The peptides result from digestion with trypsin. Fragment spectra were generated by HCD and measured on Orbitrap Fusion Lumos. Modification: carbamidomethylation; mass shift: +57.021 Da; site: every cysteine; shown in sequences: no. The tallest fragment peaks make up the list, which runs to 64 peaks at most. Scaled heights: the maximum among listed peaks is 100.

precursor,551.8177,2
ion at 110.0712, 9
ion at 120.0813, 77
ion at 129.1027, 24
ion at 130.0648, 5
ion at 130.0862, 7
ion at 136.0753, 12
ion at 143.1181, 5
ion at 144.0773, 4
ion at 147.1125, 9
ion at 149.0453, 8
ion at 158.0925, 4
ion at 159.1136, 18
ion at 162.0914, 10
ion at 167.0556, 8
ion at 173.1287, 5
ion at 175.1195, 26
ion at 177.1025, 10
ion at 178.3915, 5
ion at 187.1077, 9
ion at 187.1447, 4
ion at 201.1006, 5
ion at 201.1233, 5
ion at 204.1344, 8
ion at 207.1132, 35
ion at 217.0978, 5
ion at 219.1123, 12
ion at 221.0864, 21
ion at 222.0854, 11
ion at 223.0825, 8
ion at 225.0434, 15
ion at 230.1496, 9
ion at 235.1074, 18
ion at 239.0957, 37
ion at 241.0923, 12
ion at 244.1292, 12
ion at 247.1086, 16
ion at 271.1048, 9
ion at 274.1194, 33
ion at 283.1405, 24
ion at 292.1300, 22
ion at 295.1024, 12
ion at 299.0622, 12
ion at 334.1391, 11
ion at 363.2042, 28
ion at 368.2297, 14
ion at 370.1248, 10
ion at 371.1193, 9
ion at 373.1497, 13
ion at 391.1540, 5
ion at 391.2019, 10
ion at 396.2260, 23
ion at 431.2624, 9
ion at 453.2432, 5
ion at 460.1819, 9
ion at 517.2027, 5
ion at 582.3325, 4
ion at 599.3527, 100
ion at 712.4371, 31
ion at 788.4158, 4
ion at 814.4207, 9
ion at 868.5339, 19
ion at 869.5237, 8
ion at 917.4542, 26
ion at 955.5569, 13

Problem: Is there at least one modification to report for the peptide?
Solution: No modification to report.

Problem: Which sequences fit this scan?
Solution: FSGVIPANIGK (very high, 99%)

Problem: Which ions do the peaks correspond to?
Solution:
F immonium 120.0813
y1-H2O+ 129.1027
y1-NH3+ 130.0862
y1+ 147.1125
y2-NH3+ 187.1077
y2+ 204.1344
a2+ 207.1132
b2-H2O+ 217.0978
b2+ 235.1074
internal SGV 244.1292
b3-H2O+ 274.1194
internal PAN 283.1405
b3+ 292.1300
a4+ 363.2042
b4+ 391.2019
internal IPAN 396.2260
y4+ 431.2624
internal PANIG 453.2432
y6-NH3+ 582.3325
y6+ 599.3527
y7+ 712.4371
y9+ 868.5339
y10+ 955.5569

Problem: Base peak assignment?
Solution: The ion at m/z 599.3527 is y6+, corresponding to the last 6 residues (PANIGK), charge 1+.

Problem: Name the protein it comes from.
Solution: Leucine-rich repeat-containing N-terminal plant-type domain-containing protein (At5g12940, A0A5S9Y5U7), residues 146 to 156; the same sequence is also encoded elsewhere (other genes: 2).

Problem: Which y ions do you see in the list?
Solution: y1, y2, y4, y6, y7, y9 and y10.

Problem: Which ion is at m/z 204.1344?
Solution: m/z 204.1344 is assigned as y2+, that is, the last 2 residues (GK), charge 1+.